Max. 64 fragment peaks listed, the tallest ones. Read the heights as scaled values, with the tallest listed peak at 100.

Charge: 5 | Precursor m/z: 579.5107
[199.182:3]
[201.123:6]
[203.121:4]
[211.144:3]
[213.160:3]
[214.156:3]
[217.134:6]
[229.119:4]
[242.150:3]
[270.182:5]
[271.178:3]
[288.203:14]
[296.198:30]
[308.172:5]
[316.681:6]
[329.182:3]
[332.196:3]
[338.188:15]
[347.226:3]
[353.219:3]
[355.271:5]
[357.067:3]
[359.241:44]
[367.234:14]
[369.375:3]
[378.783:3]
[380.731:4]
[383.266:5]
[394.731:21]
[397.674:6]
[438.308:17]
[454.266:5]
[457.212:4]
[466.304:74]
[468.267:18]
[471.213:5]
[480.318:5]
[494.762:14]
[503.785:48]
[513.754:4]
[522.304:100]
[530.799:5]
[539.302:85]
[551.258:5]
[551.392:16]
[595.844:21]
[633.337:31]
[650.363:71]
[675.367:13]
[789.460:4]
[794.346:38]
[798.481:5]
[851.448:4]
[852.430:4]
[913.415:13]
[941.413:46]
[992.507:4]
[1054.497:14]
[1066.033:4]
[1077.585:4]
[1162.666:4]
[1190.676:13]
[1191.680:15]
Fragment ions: 288.203 (y2); 359.241 (y3); 522.304 (y4); 650.363 (y5); 852.430 (y16^2); 675.367 (b6); 338.188 (b6^2); 394.731 (b7^2); 468.267 (b8^2); 503.785 (b9^2); 539.302 (b10^2); 1190.676 (b11); 595.844 (b11^2); 992.507 (b20^2); 271.178 (y2-17); 633.337 (y5-17); 329.182 (b6-18^2); 211.144 (int LP); 214.156 (int IQ-28); 242.150 (int IQ); 308.172 (int GHL); 332.196 (int LFA); 353.219 (int AALP); 551.258 (int PGSATH); 1191.680 (b11 iso1)
Ranking: {"QVRPGHLFAALPGSATHGGEFIQYALR": "90%"}
Modified residues: none
Molecular formula: C132H201N39O35
Precursor error: +0.8 ppm
Explained intensity: 58%
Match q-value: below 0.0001
Protein: UDP-N-acetylmuramoyl-L-alanyl-D-glutamate--2,6-diaminopimelate ligase (murE, A1AZK4)
Position in protein: 27-53
Neutral mass: 2892.517 Da

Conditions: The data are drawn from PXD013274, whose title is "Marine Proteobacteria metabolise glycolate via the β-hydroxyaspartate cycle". Source species: Paracoccus denitrificans PD1222. Sample conditions: strain: PD1222; material: cells; time: mid-exponential phase; extract: SDS lysate, tryptic peptides (SP3). Protease: trypsin. MS/MS acquired on Q Exactive.